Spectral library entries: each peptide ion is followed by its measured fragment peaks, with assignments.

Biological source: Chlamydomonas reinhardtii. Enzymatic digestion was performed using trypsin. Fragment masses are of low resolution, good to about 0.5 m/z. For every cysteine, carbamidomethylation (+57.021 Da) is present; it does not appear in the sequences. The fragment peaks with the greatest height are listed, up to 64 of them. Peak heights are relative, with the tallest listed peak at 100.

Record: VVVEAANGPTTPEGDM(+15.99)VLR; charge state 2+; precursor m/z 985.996
470.31  7 a5
569.38  5 b6
666.37  6 b7-NH3
683.39  8 b7
706.44  11 y6
723.41  9 b8-NH3
740.40  12 b8
755.59  14
756.33  11
772.82  6
783.57  7
812.59  7
813.53  9
837.21  7
843.57  5
851.20  6
878.33  7
887.00  8 y17++
903.90  6
920.57  5 b10-H2O
921.59  6 b10-NH3
932.55  100 y8
933.57  31 y8 iso1
938.64  9 b10
939.71  6 b10 iso1
945.30  8
947.45  14
953.11  7
954.28  6
955.34  7
956.28  7
959.75  9
967.32  7
968.30  28
969.18  7
1003.58  9
1004.59  14
1021.57  23 b11-H2O
1022.58  19
1023.53  5
1033.60  14 y9
1034.53  6 y9 iso1
1039.72  24 b11
1040.65  13 b11 iso1
1048.46  8
1102.94  5
1107.70  7
1108.68  6
1231.72  37 y11
1232.70  17 y11 iso1
1270.95  8
1280.83  6
1281.84  5
1287.84  5
1288.71  37 y12
1289.71  18 y12 iso1
1296.33  7
1297.24  8
1402.76  20 y13
1403.75  9 y13 iso1
1416.27  9
1473.82  9 y14
1499.99  7
1796.90  5 b18
Probability correct: 0.99

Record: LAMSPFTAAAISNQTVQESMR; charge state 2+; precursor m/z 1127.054
393.20  6 y3
522.38  7 y4
650.35  20 y5
672.47  4
741.47  4
749.43  10 y6
759.46  7
801.44  5 b8-H2O
819.49  5 b8
830.53  5
850.53  17 y7
851.48  4 y7 iso1
872.55  7 b9-H2O
890.55  8 b9
916.86  4
917.57  6
925.95  15 y17++
926.65  12
943.59  14 b10-H2O
944.59  5
960.72  5
961.61  17 b10
962.58  5 b10 iso1
967.79  4
969.77  6 y18++
978.59  10 y8
1021.56  5
1035.29  4 y19++
1056.69  11 b11-H2O
1074.65  22 b11
1075.61  8
1092.66  23 y9
1093.67  7 y9 iso1
1109.56  8
1161.70  6
1162.69  12 y10-NH3
1163.75  6 y10-NH3 iso1
1179.68  100 y10
1180.69  36 y10 iso1
1275.77  5 b13
1292.74  44 y11
1293.72  16 y11 iso1
1363.80  37 y12
1364.78  16 y12 iso1
1403.76  6 b14
1404.75  4 b14 iso1
1434.83  34 y13
1435.79  16 y13 iso1
1450.91  7
1451.98  4
1504.82  4 b15
1505.83  15 y14
1506.86  7 y14 iso1
1585.80  5
1586.89  4
1603.91  11 b16
1605.01  7 b16 iso1
1606.93  11 y15
1607.90  5 y15 iso1
1732.08  4 b17
1851.04  7 y17
1852.03  4 y17 iso1
1861.03  5 b18
1862.06  3 b18 iso1
Probability correct: 0.99

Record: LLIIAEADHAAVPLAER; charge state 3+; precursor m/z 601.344
199.17  5 a2
227.11  9 b2
293.26  22 y5++
340.22  5 b3
342.89  2 y6++
375.24  4 y3
453.33  3 b4
475.69  2
488.27  6 y4
496.10  3
524.49  10 b5 or b10++
526.20  9 y15+++
528.47  2
540.11  3 y10++
544.34  7
545.48  4
546.35  3
547.35  2
552.77  2
555.81  5
557.16  2
560.02  17 b11++
564.87  2
574.05  3
575.22  4
576.78  6
580.88  2
582.93  9
583.80  3
585.38  41 y5
586.37  9 y5 iso1
587.47  2
589.30  3
590.24  4
592.18  7
592.87  2
609.46  3 b12++
614.50  4
620.54  2
639.77  6 y12++
640.38  3
653.53  3 b6
657.71  3
658.58  4
659.70  2
674.54  3
675.63  28 y13++
684.49  5 y6
713.49  4
732.10  48 y14++
732.90  7
766.59  5
778.50  2
788.70  100 y15++
789.55  12
822.72  2
844.77  3
845.68  3
864.66  2
873.66  2
1118.68  9 b11
1119.66  5 b11 iso1
1217.76  7 b12
1218.80  4 b12 iso1
Probability correct: 0.99

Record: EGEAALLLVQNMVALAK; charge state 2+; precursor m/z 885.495
402.34  12 y4
553.33  13 b6-H2O
571.39  13 b6
666.42  12 b7-H2O
684.39  25 b7
685.30  9 b7 iso1
746.46  33 y7
747.51  10 y7 iso1
757.27  9
770.56  8
779.55  18 b8-H2O
780.53  10 b8-H2O iso1
783.37  8 y15-H2O++
784.27  8
785.35  11
786.64  8
797.56  35 b8
798.59  11 b8 iso1
814.73  12
816.64  10
820.21  8
837.99  8
838.76  8
841.11  15
842.09  12
847.09  8
849.43  14
854.61  10
856.54  10 y8-H2O
857.52  14 y8-NH3
858.47  16
861.55  10
862.48  8
863.52  8
867.18  86
868.01  100
869.16  17
870.46  11
872.31  8
873.09  11
873.81  15
874.55  42 y8
875.59  16 y8 iso1
896.63  10 b9
903.13  8
940.44  10
973.60  70 y9
974.63  27 y9 iso1
1013.24  9
1015.67  8
1024.74  15 b10
1025.79  11 b10 iso1
1086.72  63 y10
1087.70  31 y10 iso1
1199.81  32 y11
1200.76  17 y11 iso1
1269.74  8 b12
1312.87  15 y12
1368.80  17 b13
1369.80  10 b13 iso1
1439.86  12 b14
1552.93  17 b15
1553.94  11 b15 iso1
1624.01  8 b16 or y16-NH3
Probability correct: 0.99

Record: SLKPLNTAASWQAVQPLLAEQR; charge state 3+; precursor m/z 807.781
303.11  2 y2
402.98  3
413.91  2
432.28  2 y3
503.21  7 y4
504.21  2 y4 iso1
568.14  2
605.15  8
606.05  5
612.22  2
616.33  4 y5
661.05  2
667.58  2
676.47  3
684.94  2 b13++
725.63  6
726.37  3
734.49  6 b14++
737.13  2
754.29  3
755.32  3
763.71  2
770.96  3
772.31  13
773.25  2
780.67  13
781.55  31
784.42  3
787.76  2
789.58  37 b15-H2O++
790.47  100
791.71  4
795.47  7
796.40  5
798.59  30 b15++
799.45  32
826.44  30 y7
827.44  16 y7 iso1
828.38  3
866.15  2
896.44  2 b9
940.64  2
941.49  2
942.94  3
951.08  3
954.54  15 y8
955.52  7
956.51  2
960.24  6 b18++
961.07  3
995.77  2 b19++
1008.30  7
1009.12  9
1010.13  2
1053.54  7 y9
1054.64  4 y9 iso1
1124.60  6 y10
1125.59  3 y10 iso1
1139.44  3
1169.62  2 b11
1208.55  3
1209.64  5
1210.69  3
1312.68  2
Probability correct: 0.99